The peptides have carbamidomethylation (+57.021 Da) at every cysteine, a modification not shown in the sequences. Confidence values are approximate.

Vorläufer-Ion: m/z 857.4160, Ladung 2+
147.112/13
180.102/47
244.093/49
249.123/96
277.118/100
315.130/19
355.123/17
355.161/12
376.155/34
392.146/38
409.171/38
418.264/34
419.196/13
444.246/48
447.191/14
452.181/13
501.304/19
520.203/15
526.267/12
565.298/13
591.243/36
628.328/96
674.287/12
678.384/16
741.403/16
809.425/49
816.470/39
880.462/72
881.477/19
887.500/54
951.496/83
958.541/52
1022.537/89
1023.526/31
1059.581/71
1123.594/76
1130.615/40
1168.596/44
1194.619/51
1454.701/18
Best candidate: FEDQATAAAMLM[+15.9949]TGIK (confident, 99%)
Elemental formula: C73H120N18O25S2 | Calculated mass: 1712.8113 Da | Precursor mass error: +3.6 ppm | Intensity explained: 68% | Cleavages seen: 12 of 15 | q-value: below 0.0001 | From protein: ATP synthase subunit beta (atpD, Q6MGM7) | Position in protein: 122-137 | Taxon: Bdellovibrio bacteriovorus | Stretches of unproven order: F1-E2, T13-I15
Peak assignments:
147.11 → y1
244.09 → internal-DQ
249.12 → a2
277.12 → b2
315.13 → internal-DQA
392.15 → b3
418.26 → y4
419.20 → internal-LM[+15.9949]TG
501.30 → y5-CH4SO
520.20 → b4
565.30 → y5
591.24 → b5
678.38 → y6
809.43 → y7
880.46 → y8
887.50 → y9-CH4SO
951.50 → y9
958.54 → y10-CH4SO
1022.54 → y10
1059.58 → y11-CH4SO
1123.59 → y11
1130.62 → y12-CH4SO
1194.62 → y12

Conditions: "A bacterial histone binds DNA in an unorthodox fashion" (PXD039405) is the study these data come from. Recorded for this sample: organism: Bdellovibrio bacteriovorus; material: cells; extract: whole cell extract; method: Q Exactive, HCD, 120 min gradient. The digestion used trypsin. Spectra were acquired by HCD fragmentation.